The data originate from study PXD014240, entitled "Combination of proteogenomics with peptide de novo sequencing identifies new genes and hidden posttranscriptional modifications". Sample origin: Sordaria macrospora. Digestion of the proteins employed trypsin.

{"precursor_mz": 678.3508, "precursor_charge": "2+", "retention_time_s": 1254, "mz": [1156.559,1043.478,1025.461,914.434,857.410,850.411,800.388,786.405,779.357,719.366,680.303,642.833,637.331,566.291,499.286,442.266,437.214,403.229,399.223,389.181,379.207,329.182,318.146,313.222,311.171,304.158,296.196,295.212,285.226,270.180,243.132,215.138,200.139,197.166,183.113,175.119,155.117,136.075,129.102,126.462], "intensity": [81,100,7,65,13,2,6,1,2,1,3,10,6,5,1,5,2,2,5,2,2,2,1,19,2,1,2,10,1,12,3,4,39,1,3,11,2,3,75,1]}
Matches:
* AKIEGGYAYVER - high
PTMs: none
Formula: C61H94N16O19
Calculated monoisotopic mass: 1354.6881 Da
Precursor mass error: -0.8 ppm
Bonds covered: 11 of 11
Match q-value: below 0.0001
Neutral mass: 1354.687 Da
Order taken from the database: none
Annotation: immonium Y at 136.075; y1 at 175.119; b2-NH3 at 183.113; b2 at 200.139; internal-IE-CO at 215.138; internal-IE at 243.132; a3 at 285.226; b3-H2O at 295.212; b3-NH3 at 296.196; y2 at 304.158; b3 at 313.222; y3 at 403.229; b4 at 442.266; b5 at 499.286; y4 at 566.291; y5 at 637.331; y11 2+ at 642.833; b7 at 719.366; y6 at 800.388; y7 at 857.410; y8 at 914.434; y9-H2O at 1025.461; y9 at 1043.478; y10 at 1156.559